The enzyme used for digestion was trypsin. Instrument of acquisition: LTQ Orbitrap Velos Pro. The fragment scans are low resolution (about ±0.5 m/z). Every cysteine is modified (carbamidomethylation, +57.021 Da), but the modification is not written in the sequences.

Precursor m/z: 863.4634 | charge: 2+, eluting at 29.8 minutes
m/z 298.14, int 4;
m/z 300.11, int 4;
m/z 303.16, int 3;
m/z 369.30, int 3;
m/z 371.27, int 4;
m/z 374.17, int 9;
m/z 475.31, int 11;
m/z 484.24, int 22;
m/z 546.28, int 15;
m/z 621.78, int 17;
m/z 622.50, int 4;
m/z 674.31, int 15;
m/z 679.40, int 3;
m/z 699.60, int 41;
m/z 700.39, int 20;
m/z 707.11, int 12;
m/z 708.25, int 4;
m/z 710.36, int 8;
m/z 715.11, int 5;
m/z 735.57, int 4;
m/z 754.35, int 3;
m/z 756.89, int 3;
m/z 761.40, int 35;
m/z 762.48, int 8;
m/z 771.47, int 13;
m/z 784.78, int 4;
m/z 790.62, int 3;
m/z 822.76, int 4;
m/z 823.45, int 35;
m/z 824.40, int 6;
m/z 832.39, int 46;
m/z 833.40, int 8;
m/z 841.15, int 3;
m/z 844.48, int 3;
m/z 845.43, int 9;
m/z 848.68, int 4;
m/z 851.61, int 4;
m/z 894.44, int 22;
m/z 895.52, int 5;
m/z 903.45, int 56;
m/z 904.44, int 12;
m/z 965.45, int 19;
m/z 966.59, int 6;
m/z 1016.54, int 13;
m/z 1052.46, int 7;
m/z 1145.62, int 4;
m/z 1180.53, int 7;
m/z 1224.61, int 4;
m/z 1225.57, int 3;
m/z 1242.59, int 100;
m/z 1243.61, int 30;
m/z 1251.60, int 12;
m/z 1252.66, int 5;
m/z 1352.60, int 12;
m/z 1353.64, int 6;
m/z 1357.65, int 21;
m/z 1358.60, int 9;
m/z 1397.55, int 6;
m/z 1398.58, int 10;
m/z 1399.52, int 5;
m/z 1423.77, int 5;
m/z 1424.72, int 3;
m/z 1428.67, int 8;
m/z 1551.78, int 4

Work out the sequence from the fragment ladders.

The precursor m/z of 863.4634 at charge 2+ translates to a neutral mass of 1724.912 Da.

y ions read from the C-terminal end; the starting point is water plus a proton (19.018):
y2 303.16: +284.14 = tentatively F + H, or H + M(+15.99), or K/Q + R, order unknown
y3 374.17: +71.01 = A
y4 475.31: +101.14 = T
y5 546.28: +70.97 = A
y6 674.31: +128.03 = K/Q
y7 761.40: +87.09 = S
y8 832.39: +70.99 = A
y9 903.45: +71.06 = A
y10 1016.54: +113.09 = L/I
y11 1145.62: +129.08 = E
y12 1242.59: +96.97 = P
y13 1357.65: +115.06 = D
y14 1428.67: +71.02 = A
MH+ - last y ion: 297.25 = tentatively C(+57.02) + H, order unknown

Series: b; read from: N-terminus; start: a proton (1.007):
b(n) 298.14: +297.13 = tentatively C(+57.02) + H, order unknown
b(n) 369.30: +71.16 = A
b(n) 484.24: +114.94 = D
b(n) 710.36: +226.12 = tentatively E + P, or L/I + L/I, order unknown
b(n) 823.45: +113.09 = L/I
b(n) 894.44: +70.99 = A
b(n) 965.45: +71.01 = A
b(n) 1052.46: +87.01 = S
b(n) 1180.53: +128.07 = K/Q
b(n) 1251.60: +71.07 = A
b(n) 1352.60: +101.00 = T
b(n) 1423.77: +71.17 = A
b(n) 1551.78: +128.01 = K/Q
Beyond the last b ion, up to the whole peptide (MH+, less water): 156.13 = R

Reading, N- to C-terminus: [297.13 Da]ADPELAAS(K/Q)ATA(K/Q)R (unresolved stretches are given as masses). L = Leu or Ile.

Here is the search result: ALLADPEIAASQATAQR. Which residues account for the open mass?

ALL weighs 297.205, for the gap of 297.13.
Whole peptide: calculated 1724.906 Da, measured 1724.912.

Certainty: 99%
Fragment ions: b3 at 298.14; y2 at 303.16; b4 at 369.30; y3 at 374.17; y4 at 475.31; b5 at 484.24; y5 at 546.28; y12++ at 621.78; y6 at 674.31; y13++ at 679.40; b7 at 710.36; y7 at 761.40; y7 isotope at 762.48; y15++ at 771.47; b8 at 823.45; b8 isotope at 824.40; y8 at 832.39; y8 isotope at 833.40; b9 at 894.44; b9 isotope at 895.52; y9 at 903.45; y9 isotope at 904.44; b10 at 965.45; b10 isotope at 966.59; y10 at 1016.54; b11 at 1052.46; y11 at 1145.62; b12 at 1180.53; y12-H2O at 1224.61; y12 at 1242.59; y12 isotope at 1243.61; b13 at 1251.60; b13 isotope at 1252.66; b14 at 1352.60; b14 isotope at 1353.64; y13 at 1357.65; y13 isotope at 1358.60; b15 at 1423.77; b15 isotope at 1424.72; y14 at 1428.67; b16 at 1551.78